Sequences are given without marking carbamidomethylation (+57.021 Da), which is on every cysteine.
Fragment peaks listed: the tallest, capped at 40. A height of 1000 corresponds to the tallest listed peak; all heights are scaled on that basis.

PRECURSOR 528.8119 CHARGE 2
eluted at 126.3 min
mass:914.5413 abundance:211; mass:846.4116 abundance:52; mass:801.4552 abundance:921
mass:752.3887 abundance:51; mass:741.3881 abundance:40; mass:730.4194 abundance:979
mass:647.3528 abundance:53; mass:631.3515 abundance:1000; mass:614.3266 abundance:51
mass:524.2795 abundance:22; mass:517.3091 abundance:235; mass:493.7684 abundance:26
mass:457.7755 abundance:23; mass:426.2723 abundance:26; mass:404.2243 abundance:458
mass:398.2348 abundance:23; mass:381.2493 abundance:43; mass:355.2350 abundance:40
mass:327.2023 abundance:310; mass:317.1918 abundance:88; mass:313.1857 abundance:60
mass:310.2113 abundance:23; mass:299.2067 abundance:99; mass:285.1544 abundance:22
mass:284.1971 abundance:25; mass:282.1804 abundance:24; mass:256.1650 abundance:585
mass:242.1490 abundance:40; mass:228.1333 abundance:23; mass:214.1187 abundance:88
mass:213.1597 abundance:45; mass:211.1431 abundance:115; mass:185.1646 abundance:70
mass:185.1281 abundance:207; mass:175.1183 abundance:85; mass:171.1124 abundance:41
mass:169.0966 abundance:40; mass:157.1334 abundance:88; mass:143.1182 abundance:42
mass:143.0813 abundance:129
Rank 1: AALAVNISAAR
Confidence in the match: 99%
PTMs: none; Theoretical neutral mass: 1055.6087 Da; Precursor error: +0.5 ppm; Bonds covered: 8 of 10; Source protein: T-complex protein 1 subunit zeta (CCT6A, P40227)
Peak labels:
mass:914.5413 abundance:211 label:y9; mass:846.4116 abundance:52 label:?; mass:801.4552 abundance:921 label:y8
mass:752.3887 abundance:51 label:?; mass:741.3881 abundance:40 label:?; mass:730.4194 abundance:979 label:y7
mass:647.3528 abundance:53 label:?; mass:631.3515 abundance:1000 label:y6; mass:614.3266 abundance:51 label:y6-NH3
mass:524.2795 abundance:22 label:?; mass:517.3091 abundance:235 label:y5; mass:493.7684 abundance:26 label:?
mass:457.7755 abundance:23 label:y9²⁺; mass:426.2723 abundance:26 label:b5; mass:404.2243 abundance:458 label:y4
mass:398.2348 abundance:23 label:?; mass:381.2493 abundance:43 label:?; mass:355.2350 abundance:40 label:internal ALAV
mass:327.2023 abundance:310 label:b4; mass:317.1918 abundance:88 label:y3; mass:313.1857 abundance:60 label:?
mass:310.2113 abundance:23 label:?; mass:299.2067 abundance:99 label:a4; mass:285.1544 abundance:22 label:internal AVN
mass:284.1971 abundance:25 label:internal LAV; mass:282.1804 abundance:24 label:?; mass:256.1650 abundance:585 label:b3
mass:242.1490 abundance:40 label:?; mass:228.1333 abundance:23 label:internal NI; mass:214.1187 abundance:88 label:internal VN
mass:213.1597 abundance:45 label:?; mass:211.1431 abundance:115 label:?; mass:185.1646 abundance:70 label:?
mass:185.1281 abundance:207 label:internal AL; mass:175.1183 abundance:85 label:y1; mass:171.1124 abundance:41 label:internal AV
mass:169.0966 abundance:40 label:?; mass:157.1334 abundance:88 label:internal AL-CO; mass:143.1182 abundance:42 label:internal AV-CO
mass:143.0813 abundance:129 label:b2

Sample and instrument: The analysed material came from Homo sapiens. SILAC arginine labelling, urea lysis, 1:1 mixing, Lys-C and trypsin digestion, HILIC peptide fractionation, nano reversed-phase C18 50 cm column LC-MS/MS on a Q Exactive, Top10 data-dependent acquisition. Conditions of this sample: strain: U2OS; material: whole cell lysate; method: SILAC (light vs heavy arginine), Q Exactive Top10 DDA. For these spectra the fragmentation method was HCD.